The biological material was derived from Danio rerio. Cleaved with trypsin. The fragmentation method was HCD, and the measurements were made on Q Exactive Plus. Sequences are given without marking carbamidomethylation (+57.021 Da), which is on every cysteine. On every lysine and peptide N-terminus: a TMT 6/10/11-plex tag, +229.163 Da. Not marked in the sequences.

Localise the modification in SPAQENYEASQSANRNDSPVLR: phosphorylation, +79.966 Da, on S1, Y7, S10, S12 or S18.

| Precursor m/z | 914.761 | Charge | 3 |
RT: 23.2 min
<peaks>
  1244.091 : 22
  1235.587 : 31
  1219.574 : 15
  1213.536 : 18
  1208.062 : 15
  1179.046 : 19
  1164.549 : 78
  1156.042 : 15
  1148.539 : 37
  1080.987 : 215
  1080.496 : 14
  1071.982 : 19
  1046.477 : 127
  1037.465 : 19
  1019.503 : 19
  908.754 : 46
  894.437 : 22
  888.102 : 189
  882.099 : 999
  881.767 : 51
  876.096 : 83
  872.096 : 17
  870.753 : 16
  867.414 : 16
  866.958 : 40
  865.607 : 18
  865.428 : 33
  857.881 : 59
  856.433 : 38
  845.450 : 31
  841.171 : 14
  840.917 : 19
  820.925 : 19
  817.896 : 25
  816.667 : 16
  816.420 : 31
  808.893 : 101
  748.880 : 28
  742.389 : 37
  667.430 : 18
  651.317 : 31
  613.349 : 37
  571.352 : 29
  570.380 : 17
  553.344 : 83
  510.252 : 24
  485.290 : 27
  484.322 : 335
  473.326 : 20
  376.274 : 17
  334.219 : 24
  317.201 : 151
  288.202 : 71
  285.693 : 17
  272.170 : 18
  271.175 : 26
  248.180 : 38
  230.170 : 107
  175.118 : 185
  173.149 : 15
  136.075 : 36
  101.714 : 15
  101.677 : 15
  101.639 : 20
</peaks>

The modification is on S18: SPAQENYEASQSANRNDS(ph)PVLR. A modification at S18 accounts for y5 at 651.317 and b17^2 at 1046.477, whereas one at S12 does not. Ion evidence (y5 at 651.317 and b17^2 at 1046.477) fits S18, not S10. Localization to S18 is in line with y5 at 651.317, b17^2 at 1046.477 and b8 at 1148.539; localization to Y7 is not.

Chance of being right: 0.98
Annotation: 175.12: y1, 288.20: y2, 484.32: y4, 651.32: y5, 1213.54: y21^2, 317.20: b1, 485.29: b3, 613.35: b4, 742.39: b5, 856.43: b6, 1019.50: b7, 1148.54: b8, 1219.57: b9, 1046.48: b17^2, 271.18: y2-NH3, 553.34: y5-H3PO4, 748.88: y14-H3PO4^2, 1080.50: y19-H3PO4^2, 1164.55: y21-H3PO4^2, 1037.47: b17-H2O^2, 1080.99: b18-H3PO4^2, 1179.05: b20-H3PO4^2, 1235.59: b21-H3PO4^2, 882.10: p-H3PO4^3, 908.75: p-H2O^3, 136.08: Y immonium, 230.17: tag ion